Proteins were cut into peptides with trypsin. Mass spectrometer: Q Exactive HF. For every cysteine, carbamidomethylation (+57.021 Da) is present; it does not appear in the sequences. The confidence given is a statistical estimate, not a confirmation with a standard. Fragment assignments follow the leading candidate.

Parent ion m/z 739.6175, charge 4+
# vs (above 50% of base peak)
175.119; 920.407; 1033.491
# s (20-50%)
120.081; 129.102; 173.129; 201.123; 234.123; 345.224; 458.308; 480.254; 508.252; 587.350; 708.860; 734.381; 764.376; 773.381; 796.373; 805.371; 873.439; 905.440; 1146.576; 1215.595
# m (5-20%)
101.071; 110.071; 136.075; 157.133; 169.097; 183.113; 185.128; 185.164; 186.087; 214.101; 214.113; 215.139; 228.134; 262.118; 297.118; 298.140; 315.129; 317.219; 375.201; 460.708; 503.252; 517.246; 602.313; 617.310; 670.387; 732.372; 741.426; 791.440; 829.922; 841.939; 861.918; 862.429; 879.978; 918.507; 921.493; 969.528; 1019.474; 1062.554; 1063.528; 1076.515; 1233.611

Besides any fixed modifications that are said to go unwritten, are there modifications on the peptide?
Yes, specifically oxidation on M16 and oxidation on M22.

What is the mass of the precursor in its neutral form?
2954.441 Da = 4 × (m/z − 1.00728).

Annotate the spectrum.
y_1+	175.119
y_3+	345.224
y_4+	458.308
y_5+	587.350
y_6+	734.381
y_8+	918.507
y_15++	861.918
y_16++	905.440
y_23+++	862.429
b_2+	185.128
b_5+	508.252
b_9+	920.407
b_9++	460.708
b_10+	1033.491
b_10++	517.246
b_11+	1146.576
b_12+	1233.611
b_12++	617.310
b_19++	1019.474
y_6-CH4SO+	670.387
y_7-CH4SO+	741.426
y_14-H2O++	796.373
y_15-CH4SO++	829.922
y_16-CH4SO++	873.439
b_12-H2O+	1215.595
a_2+	157.133
a_5+	480.254
internal-PA	169.097
internal-LS-CO	173.129
internal-LS-H2O	183.113
internal-LS	201.123
internal-PAE	298.140
imm(H)	110.071

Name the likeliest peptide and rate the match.
LADAHPAEDLLSLEGM(ox)DKDLAM(ox)ELAVR, firm, 99%

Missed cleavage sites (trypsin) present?
1, namely after K18.

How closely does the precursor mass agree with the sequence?
+1.5 ppm, based on a calculated m/z of 739.6164.

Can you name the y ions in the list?
y1, y3, y4, y5, y6, y8, y15, y16 and y23.

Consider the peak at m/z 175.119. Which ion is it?
The signal at m/z 175.119 corresponds to y_1+, namely the last residue (R), charge 1+.